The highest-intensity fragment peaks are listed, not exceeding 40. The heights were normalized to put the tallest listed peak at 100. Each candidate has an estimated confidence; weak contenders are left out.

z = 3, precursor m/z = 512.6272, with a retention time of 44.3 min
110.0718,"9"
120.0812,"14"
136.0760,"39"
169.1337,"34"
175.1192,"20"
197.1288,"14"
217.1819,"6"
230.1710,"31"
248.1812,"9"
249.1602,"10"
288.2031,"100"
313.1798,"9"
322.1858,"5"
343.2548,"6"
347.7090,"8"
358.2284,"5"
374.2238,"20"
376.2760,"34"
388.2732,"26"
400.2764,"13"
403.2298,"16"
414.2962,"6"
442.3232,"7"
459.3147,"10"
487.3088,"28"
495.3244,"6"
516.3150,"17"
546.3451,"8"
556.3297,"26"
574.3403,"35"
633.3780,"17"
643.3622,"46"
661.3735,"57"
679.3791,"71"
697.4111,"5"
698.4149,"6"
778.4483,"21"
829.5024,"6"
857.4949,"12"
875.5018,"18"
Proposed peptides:
* (tmt)-SGLSSPVYIDLR	99%
Modifications: a TMT 6/10/11-plex tag on the N-terminus
Mass error: +2.6 ppm
Cleavages seen: 10 of 11
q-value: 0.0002
From protein: Uridine 5'-monophosphate synthase (Umps, A0ABK0M2N2)
Location: 30-41
Organism: Rattus norvegicus
Observed mass: 1534.860 Da
Peak annotations:
| m/z | ion |
|---|---|
| 175.1192 | y1 |
| 288.2031 | y2 |
| 403.2298 | y3 |
| 516.3150 | y4 |
| 679.3791 | y5 |
| 778.4483 | y6 |
| 875.5018 | y7 |
| 374.2238 | b2 |
| 487.3088 | b3 |
| 574.3403 | b4 |
| 661.3735 | b5 |
| 857.4949 | b7 |
| 556.3297 | b4-H2O |
| 643.3622 | b5-H2O |
| 459.3147 | a3 |
| 546.3451 | a4 |
| 633.3780 | a5 |
| 829.5024 | a7 |
| 169.1337 | internal PV-CO |
| 197.1288 | internal PV |
| 136.0760 | imm Y |
| 230.1710 | intact tag |

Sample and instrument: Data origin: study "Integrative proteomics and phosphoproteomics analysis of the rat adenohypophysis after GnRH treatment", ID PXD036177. Taxon: Rattus norvegicus. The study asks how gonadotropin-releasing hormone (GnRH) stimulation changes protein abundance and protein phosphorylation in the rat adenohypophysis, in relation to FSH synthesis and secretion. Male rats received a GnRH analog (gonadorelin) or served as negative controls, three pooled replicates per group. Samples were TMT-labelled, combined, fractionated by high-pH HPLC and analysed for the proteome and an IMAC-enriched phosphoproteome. Sample details: material: adenohypophysis; multiplexed conditions: negative control and GnRH (gonadorelin) treated. Proteolysis: trypsin. Acquisition: HCD on Q Exactive HF.